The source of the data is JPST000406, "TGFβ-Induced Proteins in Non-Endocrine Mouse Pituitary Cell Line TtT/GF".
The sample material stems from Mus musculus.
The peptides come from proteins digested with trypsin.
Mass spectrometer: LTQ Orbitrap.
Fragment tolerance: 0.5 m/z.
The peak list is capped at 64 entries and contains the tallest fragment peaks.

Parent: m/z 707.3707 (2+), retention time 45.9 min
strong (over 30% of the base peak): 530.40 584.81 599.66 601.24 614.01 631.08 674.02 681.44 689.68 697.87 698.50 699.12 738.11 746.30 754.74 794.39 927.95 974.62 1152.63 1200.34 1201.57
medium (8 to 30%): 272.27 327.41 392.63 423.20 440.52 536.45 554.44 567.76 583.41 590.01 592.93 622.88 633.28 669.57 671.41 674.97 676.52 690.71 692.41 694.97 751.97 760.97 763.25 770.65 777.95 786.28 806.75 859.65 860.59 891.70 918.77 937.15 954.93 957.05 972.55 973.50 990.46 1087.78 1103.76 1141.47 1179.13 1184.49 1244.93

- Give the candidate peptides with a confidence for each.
  1. VINLNDNTFTEK(+6.02): secure

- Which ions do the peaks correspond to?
  y10++ at 601.24; y10+ at 1201.57; y8+ at 974.62; precursor-H2O++ at 698.50; y4+ at 530.40; y9+ at 1087.78; b4+ at 440.52; b5+ at 554.44; b4-NH3+ at 423.20; b6+ at 669.57; b5-H2O+ at 536.45; b3+ at 327.41